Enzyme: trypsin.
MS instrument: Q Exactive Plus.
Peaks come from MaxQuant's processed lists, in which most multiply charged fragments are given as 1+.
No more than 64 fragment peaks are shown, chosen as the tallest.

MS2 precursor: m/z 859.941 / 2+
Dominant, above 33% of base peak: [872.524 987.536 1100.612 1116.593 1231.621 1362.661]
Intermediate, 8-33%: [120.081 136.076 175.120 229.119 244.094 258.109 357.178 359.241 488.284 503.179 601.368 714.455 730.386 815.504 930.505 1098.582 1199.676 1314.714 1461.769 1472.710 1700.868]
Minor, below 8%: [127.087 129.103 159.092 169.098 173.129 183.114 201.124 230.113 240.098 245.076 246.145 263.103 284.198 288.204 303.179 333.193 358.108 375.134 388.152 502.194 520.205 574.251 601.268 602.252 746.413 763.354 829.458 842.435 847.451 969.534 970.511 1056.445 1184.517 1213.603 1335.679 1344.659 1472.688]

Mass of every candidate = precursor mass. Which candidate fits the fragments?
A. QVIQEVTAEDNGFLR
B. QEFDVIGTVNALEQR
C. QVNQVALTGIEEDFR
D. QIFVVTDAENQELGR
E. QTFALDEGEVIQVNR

Answer B: QEFDVIGTVNALEQR.

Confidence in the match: 99%
Fragment ions: y1+ 175.12 | y2+ 303.18 | y6+ 730.39 | y7+ 829.46 | y8+ 930.51 | y9+ 987.54 | y10+ 1100.61 | y11+ 1199.68 | y12+ 1314.71 | y13+ 1461.77 | b2+ 258.11 | b4+ 520.21 | y9-NH3+ 970.51 | b2-H2O+ 240.10 | b3-NH3+ 388.15 | b4-H2O+ 502.19 | b4-NH3+ 503.18 | b5-H2O+ 601.27 | b5-NH3+ 602.25 | a2+ 230.11 | Imm-F 120.08